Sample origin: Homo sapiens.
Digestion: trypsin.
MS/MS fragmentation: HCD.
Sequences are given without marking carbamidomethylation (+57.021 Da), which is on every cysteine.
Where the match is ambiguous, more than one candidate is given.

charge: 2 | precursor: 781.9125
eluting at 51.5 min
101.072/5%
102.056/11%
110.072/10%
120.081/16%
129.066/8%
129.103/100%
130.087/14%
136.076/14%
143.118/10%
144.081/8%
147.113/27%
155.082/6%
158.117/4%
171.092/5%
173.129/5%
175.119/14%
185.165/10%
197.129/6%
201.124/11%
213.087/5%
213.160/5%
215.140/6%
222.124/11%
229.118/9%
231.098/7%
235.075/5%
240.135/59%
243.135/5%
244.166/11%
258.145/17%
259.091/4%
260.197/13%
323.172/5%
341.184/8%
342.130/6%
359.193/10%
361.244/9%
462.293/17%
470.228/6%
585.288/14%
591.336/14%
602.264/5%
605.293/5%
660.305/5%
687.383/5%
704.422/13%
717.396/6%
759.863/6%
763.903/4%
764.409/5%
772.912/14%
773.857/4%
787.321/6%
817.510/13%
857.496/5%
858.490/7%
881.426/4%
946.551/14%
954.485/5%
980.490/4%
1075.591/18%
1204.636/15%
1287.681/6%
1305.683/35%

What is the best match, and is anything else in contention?
Q[Deamidated]KTEEELLETTLK (confidence 99%)

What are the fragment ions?
y1-H2O (129.103) | b2-H2O (240.135) | y11 (1305.683) | y1 (147.113) | y9 (1075.591) | b2 (258.145) | y4 (462.293) | y10 (1204.636) | prec-H2O^2 (772.912) | y8 (946.551) | y5 (591.336) | y1-NH3 (130.087) | y7 (817.510) | y2 (260.197) | y6 (704.422) | a1 (102.056) | b3 (359.193) | y3 (361.244) | b3-H2O (341.184) | internal TE (231.098) | internal TL (215.140) | y11-H2O (1287.681) | y12^2 (717.396) | b4-H2O (470.228) | internal TL-H2O (197.129) | internal EL (243.135) | internal TE-H2O (213.087) | b8-H2O (954.485) | internal EE (259.091)

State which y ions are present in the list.
y1, y2, y3, y4, y5, y6, y7, y8, y9, y10, y11 and y12.

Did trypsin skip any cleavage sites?
Uncut after K2; total 1.